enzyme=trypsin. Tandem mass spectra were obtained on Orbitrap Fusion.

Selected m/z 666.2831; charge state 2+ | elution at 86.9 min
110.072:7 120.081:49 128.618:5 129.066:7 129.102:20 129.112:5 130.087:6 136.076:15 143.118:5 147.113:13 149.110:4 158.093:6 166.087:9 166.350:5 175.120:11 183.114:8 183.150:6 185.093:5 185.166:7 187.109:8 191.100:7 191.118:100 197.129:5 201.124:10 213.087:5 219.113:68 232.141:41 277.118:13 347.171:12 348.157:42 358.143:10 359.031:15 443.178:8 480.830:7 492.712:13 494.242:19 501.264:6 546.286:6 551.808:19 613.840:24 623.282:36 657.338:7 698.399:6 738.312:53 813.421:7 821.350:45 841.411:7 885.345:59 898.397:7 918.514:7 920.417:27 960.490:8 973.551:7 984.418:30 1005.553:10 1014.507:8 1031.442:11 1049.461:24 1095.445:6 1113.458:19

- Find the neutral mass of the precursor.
  The value is 1330.552 Da, the product of (m/z − 1.00728) and 2.

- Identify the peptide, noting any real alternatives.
  1. AFEVM[Oxidation]DEFDGR (confidence 99%)

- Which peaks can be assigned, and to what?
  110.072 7 ?
120.081 49 immonium F
128.618 5 ?
129.066 7 ?
129.102 20 ?
129.112 5 ?
130.087 6 ?
136.076 15 ?
143.118 5 ?
147.113 13 ?
149.110 4 ?
158.093 6 y1-NH3
166.087 9 ?
166.350 5 ?
175.120 11 y1
183.114 8 ?
183.150 6 ?
185.093 5 ?
185.166 7 ?
187.109 8 ?
191.100 7 ?
191.118 100 a2
197.129 5 ?
201.124 10 ?
213.087 5 ?
219.113 68 b2
232.141 41 y2
277.118 13 FE internal
347.171 12 y3
348.157 42 b3
358.143 10 ?
359.031 15 ?
443.178 8 y7 2+
480.830 7 ?
492.712 13 y8 2+
494.242 19 y4
501.264 6 ?
546.286 6 ?
551.808 19 ?
613.840 24 ?
623.282 36 y5
657.338 7 ?
698.399 6 ?
738.312 53 y6
813.421 7 ?
821.350 45 y7-CH4SO
841.411 7 ?
885.345 59 y7
898.397 7 ?
918.514 7 ?
920.417 27 y8-CH4SO
960.490 8 ?
973.551 7 ?
984.418 30 y8
1005.553 10 ?
1014.507 8 ?
1031.442 11 ?
1049.461 24 y9-CH4SO
1095.445 6 y9-H2O
1113.458 19 y9

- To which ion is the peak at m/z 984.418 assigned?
  At m/z 984.418: y8, corresponding to the last 8 residues (VMDEFDGR), charge 1+.